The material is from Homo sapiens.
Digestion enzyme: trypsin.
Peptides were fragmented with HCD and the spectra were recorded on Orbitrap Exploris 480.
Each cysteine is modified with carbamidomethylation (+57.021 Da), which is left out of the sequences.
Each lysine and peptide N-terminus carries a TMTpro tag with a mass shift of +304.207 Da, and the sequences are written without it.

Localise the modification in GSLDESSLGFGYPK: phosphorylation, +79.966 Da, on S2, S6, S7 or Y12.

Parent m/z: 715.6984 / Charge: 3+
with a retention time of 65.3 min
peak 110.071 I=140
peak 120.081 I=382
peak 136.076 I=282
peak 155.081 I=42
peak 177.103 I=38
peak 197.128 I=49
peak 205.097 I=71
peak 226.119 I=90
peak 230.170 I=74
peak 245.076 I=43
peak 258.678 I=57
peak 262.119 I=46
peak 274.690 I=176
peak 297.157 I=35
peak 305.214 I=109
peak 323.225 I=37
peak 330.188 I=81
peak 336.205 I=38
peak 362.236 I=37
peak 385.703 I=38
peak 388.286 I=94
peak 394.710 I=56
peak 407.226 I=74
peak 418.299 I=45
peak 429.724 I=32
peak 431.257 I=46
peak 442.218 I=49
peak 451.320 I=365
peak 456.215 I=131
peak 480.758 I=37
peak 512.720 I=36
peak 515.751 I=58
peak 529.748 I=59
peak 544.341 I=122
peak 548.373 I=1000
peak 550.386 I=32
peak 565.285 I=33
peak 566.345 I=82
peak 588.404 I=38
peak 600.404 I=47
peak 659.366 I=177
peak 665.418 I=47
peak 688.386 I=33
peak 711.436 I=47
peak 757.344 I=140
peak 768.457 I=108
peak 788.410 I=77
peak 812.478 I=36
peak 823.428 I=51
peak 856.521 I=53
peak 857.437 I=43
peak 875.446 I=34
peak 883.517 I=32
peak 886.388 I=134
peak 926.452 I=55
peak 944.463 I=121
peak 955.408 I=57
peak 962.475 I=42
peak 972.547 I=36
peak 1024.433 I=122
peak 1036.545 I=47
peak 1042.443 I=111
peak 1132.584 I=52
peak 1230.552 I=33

site: S2 | peptide: GS(+79.97)LDESSLGFGYPK. b4 at 757.344 and b5 at 886.388 will fit S2 but will not fit S6. ion(s): b4 at 757.344 and b5 at 886.388 | fits: S2 | does not fit: S7. Putting the modification on S2 matches b4 at 757.344, y4 at 768.457 and b5 at 886.388; putting it on Y12 does not.

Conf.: 0.99
Peak identities:
F immonium 120.08
Y immonium 136.08
int(GF-CO) 177.10
int(GF) 205.10
int(DE) 245.08
int(GFG) 262.12
y2++ 274.69
tag ion 305.21
b1 362.24
b2-H3PO4 431.26
y1 451.32
b3-H3PO4 544.34
y2 548.37
b4-H3PO4 659.37
y3 711.44
b4 757.34
y4 768.46
b5-H3PO4 788.41
b6-H3PO4 875.45
b5 886.39
b6-H2O 955.41
b7-H3PO4 962.48
y6 972.55
b7-H2O 1042.44
b9-H3PO4 1132.58
b9 1230.55